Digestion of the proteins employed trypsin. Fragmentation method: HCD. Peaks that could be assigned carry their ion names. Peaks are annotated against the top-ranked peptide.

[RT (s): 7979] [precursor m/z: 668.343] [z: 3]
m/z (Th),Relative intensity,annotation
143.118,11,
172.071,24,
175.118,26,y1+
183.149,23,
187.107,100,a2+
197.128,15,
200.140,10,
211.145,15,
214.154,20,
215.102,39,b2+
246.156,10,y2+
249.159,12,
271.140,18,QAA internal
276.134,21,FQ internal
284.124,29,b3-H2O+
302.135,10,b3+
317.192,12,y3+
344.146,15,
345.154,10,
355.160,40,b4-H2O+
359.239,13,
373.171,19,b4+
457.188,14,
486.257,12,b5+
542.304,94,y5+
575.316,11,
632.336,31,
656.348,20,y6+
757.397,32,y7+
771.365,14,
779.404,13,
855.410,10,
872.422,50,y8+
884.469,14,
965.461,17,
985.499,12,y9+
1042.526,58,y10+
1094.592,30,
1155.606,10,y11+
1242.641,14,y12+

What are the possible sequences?
DVSAIFQSLGIDTNPQAAR
Posterior probability: 0.99

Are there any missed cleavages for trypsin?
No missed cleavages.